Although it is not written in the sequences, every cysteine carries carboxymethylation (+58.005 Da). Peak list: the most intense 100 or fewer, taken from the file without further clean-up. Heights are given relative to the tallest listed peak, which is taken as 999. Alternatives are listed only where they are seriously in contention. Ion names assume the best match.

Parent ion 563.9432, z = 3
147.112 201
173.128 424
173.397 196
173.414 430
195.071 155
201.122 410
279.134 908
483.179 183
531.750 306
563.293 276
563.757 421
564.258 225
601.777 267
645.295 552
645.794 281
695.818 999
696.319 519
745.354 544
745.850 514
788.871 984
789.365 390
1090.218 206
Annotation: 279.134 y(2), 601.777 y(10)^2+, 645.295 y(11)^2+, 695.818 y(12)^2+, 745.354 y(13)^2+, 788.871 y(14)^2+, 201.122 b(2), 173.128 a(2), 645.794 y(11)^2+ iso1, 696.319 y(12)^2+ iso1, 745.850 y(13)^2+ iso1, 789.365 y(14)^2+ iso1
Putative peptide: LSVTSTCGLHKPEPY
How sure: fairly confident
Calculated monoisotopic mass: 1688.8080 Da
Error: -0.1 ppm
Intensity explained: 72%
Bonds covered: 6 of 14
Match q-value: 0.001
Protein: Laminin subunit beta-1 (LAMB1, P07942)
Residues: 50-64
Taxon: Homo sapiens
Termini: one end was not made by the enzyme

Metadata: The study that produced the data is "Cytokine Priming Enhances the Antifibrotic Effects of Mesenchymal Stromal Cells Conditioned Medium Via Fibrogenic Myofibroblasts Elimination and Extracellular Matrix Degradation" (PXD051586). This sample is of Homo sapiens origin. Experimental condition: strain: adipose-derived mesenchymal stromal cells; material: conditioned medium; treatment: none (resting); extract: proteins retained on 3 kDa filter. Enzyme: trypsin. The instrument was Orbitrap Fusion.